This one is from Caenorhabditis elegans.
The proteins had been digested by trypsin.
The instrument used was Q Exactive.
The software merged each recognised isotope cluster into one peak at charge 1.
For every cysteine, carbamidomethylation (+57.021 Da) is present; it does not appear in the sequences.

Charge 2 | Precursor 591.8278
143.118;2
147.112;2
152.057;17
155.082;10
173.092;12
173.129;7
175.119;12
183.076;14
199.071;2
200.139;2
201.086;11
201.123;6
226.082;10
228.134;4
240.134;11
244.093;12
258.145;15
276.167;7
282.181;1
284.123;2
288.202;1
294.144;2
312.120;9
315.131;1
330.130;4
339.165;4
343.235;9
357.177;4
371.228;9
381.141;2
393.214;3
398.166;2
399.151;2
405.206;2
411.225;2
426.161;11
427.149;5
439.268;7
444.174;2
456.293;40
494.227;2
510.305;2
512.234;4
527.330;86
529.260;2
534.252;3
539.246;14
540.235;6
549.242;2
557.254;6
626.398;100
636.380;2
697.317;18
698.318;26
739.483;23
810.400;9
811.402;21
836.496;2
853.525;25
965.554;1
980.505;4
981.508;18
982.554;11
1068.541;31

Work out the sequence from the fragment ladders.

With m/z 591.8278 and charge 2+, the precursor has a neutral mass of 1181.641 Da.

y ions: C-terminus first, starting mass water plus a proton (19.018):
y1 175.119: +156.101 = R
y2 288.202: +113.083 = L/I
y4 456.293: +168.091 = a gap that fits A + P (order open)
y5 527.330: +71.037 = A
y6 626.398: +99.068 = V
y7 739.483: +113.085 = L/I
y8 853.525: +114.042 = N
Subtracting the last y ion from MH+: 329.12 = residues not identified by this step

b ions in order from the N-terminus, measured from a proton (1.007):
b2 201.086: +200.079 = a gap that fits A + E (order open)
b3 330.130: +129.044 = E
b4 444.174: +114.044 = N
b5 557.254: +113.080 = L/I

So far the sequence reads (200.079 Da)ENLVA(168.091 Da)LR, with masses in place of the unread parts. L stands for leucine or isoleucine, which have the same mass.

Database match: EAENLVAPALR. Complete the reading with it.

The gap of 200.079 is EA, calculated 200.080.
The gap of 168.091 is PA, calculated 168.090.
Total: 1181.640 Da calculated, 1181.641 Da from the precursor.

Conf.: 99%
Peak identities: {"y(6)": 626.40, "y(5)": 527.33, "y(4)": 456.29, "y(8)": 853.53, "y(7)": 739.48, "b(5)-18": 539.25, "b(2)-18": 183.08, "int EN": 244.09, "y(1)": 175.12, "a(2)": 173.09, "int APA": 240.13, "b(2)": 201.09, "b(4)-18": 426.16, "int EN-18": 226.08, "b(3)-18": 312.12, "y(4)-17": 439.27, "b(5)": 557.25, "b(5)-17": 540.24, "b(4)-17": 427.15, "int NL": 228.13, "b(3)": 330.13, "int ENL-18": 339.17, "int ENL": 357.18, "a(5)": 529.26, "int NL-28": 200.14, "b(4)": 444.17, "y(8)-17": 836.50, "y(5)-17": 510.31, "y(2)": 288.20, "int AEN": 315.13, "int PAL": 282.18}